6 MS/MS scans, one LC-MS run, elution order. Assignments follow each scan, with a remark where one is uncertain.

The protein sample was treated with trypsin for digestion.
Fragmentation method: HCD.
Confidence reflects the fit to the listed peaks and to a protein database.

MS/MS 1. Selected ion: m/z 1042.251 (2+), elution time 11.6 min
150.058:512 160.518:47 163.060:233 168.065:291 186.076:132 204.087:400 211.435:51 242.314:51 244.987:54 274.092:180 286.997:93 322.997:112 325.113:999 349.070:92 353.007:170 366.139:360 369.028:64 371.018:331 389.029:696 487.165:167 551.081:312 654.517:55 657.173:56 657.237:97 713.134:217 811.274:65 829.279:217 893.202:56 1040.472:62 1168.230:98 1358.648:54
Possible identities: unknown

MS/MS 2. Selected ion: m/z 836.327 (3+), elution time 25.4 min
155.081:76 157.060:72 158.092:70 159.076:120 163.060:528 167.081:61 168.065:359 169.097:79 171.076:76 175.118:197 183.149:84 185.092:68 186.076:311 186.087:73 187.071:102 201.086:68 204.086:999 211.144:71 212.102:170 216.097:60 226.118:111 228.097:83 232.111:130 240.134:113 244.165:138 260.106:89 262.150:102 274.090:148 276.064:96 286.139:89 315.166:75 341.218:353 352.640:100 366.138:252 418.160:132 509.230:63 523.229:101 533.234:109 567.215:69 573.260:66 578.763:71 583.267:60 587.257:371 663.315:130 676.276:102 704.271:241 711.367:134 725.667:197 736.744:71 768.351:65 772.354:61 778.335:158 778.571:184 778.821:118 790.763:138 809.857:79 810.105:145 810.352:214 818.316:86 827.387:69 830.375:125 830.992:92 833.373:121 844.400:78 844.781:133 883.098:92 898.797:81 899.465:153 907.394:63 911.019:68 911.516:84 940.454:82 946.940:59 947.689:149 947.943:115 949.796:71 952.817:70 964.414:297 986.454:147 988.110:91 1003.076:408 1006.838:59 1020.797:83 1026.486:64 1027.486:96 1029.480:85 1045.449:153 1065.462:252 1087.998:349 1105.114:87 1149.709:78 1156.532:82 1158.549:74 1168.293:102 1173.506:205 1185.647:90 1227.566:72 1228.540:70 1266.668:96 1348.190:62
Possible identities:
  C[Carbamidomethyl]VNGQC[Carbamidomethyl]VC[Carbamidomethyl]DEGYTGEDC[Carbamidomethyl]SQLR - 90%
Modified residues: carbamidomethylation on C1, carbamidomethylation on C6, carbamidomethylation on C8 and carbamidomethylation on C17; Formula: C96H151N31O40S4; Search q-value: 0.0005
Labelled peaks:
ion	m/z
y1	175.118
y7	907.394
y8	964.414
y9	1065.462
y9^2+	533.234
b2	260.106
y1-NH3	158.092
a2	232.111

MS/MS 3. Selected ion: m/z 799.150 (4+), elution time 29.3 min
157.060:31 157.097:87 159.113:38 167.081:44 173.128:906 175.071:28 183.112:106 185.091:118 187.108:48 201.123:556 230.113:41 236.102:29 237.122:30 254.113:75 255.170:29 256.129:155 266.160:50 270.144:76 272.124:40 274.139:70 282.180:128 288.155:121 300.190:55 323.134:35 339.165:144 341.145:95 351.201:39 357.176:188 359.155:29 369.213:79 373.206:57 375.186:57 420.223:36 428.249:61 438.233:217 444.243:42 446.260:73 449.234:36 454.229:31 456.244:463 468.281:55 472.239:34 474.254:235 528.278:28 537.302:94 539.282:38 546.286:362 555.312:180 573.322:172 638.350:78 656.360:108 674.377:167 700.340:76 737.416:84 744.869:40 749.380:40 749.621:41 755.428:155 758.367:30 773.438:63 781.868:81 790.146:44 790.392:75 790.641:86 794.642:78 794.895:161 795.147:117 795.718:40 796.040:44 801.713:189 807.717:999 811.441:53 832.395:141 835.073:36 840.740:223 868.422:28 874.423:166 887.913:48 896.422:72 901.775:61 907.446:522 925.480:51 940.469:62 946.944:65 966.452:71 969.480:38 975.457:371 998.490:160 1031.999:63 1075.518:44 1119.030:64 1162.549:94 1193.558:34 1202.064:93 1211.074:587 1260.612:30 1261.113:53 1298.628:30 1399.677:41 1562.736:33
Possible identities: none found

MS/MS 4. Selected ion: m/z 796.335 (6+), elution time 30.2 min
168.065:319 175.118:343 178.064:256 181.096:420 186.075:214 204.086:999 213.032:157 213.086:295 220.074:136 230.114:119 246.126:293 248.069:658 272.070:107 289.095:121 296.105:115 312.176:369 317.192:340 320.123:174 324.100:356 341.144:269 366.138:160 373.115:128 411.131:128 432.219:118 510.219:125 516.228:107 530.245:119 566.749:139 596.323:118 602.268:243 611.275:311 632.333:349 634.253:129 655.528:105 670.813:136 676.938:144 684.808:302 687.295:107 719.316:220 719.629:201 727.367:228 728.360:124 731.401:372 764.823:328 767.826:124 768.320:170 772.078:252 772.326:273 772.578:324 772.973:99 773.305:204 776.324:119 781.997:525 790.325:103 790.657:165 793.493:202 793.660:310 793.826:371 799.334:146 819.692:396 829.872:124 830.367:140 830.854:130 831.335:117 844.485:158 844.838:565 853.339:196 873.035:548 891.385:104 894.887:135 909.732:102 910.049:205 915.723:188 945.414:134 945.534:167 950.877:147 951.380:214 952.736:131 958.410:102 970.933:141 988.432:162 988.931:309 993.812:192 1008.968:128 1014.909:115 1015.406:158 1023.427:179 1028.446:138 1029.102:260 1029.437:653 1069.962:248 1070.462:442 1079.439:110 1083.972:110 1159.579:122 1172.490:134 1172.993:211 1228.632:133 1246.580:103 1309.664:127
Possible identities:
  YC[Carbamidomethyl]PAHHSPLSAFC[Carbamidomethyl]C[Carbamidomethyl]PDQQC[Carbamidomethyl]IC[Carbamidomethyl]QDC[Carbamidomethyl]C[Carbamidomethyl]QEHSGHTIVSLDAAR - 99%
Modified residues: carbamidomethylation on C2, carbamidomethylation on C13, carbamidomethylation on C14, carbamidomethylation on C19, carbamidomethylation on C21, carbamidomethylation on C24 and carbamidomethylation on C25; Formula: C194H294N62O66S7; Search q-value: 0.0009
Labelled peaks:
ion	m/z
y1	175.118
y3	317.192
y4	432.219
y6	632.333
y7	731.401
y8	844.485
y9	945.534
y17^2+	970.933
y18^2+	1028.446
y20^2+	1172.490
y20^3+	781.997
y21^3+	819.692
y22^3+	873.035
y23^3+	915.723
y24^3+	958.410
y26^3+	1029.102
b2	324.100
b7	853.339
b11^2+	611.275
b12^2+	684.808
b13^2+	764.823
b13^3+	510.219
b14^2+	844.838
b16^2+	950.877
b16^3+	634.253
b17^2+	1014.909
b17^3+	676.938
b18^3+	719.629
b19^3+	772.973
y19-NH3^2+	1083.972
b10-H2O^2+	566.749
b11-H2O^2+	602.268
a2	296.105
prec-NH3^6+	793.493
int(PDQ)	341.144
int(C[Carbamidomethyl]PD)	373.115
int(PAHHS)	530.245
b19^3+ iso1	773.305
prec-NH3^6+ iso1	793.660
prec-NH3^6+ iso2	793.826
b16^2+ iso1	951.380
b17^2+ iso1	1015.406
y26^3+ iso1	1029.437
y20^2+ iso1	1172.993

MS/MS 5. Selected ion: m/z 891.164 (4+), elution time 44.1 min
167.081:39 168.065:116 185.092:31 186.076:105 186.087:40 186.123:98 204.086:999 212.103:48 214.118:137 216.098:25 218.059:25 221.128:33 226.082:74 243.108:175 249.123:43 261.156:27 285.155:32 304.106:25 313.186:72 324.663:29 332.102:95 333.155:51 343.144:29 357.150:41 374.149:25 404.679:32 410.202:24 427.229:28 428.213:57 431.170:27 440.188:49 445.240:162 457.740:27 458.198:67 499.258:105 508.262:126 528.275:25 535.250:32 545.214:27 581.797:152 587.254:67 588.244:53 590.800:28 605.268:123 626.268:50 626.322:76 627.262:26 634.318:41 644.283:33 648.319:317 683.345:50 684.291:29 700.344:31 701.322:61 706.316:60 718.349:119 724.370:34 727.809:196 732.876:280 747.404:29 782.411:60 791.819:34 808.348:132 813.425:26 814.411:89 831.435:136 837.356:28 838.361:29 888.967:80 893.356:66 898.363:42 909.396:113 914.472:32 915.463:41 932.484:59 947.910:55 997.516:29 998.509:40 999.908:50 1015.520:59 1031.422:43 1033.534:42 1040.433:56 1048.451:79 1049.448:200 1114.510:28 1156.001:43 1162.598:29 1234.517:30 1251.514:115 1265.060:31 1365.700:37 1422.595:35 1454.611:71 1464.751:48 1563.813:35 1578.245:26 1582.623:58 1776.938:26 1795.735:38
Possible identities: unidentified

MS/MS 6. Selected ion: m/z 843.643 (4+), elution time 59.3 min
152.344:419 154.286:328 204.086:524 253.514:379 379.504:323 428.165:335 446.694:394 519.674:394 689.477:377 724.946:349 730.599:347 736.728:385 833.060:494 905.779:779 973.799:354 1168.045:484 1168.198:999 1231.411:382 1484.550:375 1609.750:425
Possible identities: unassigned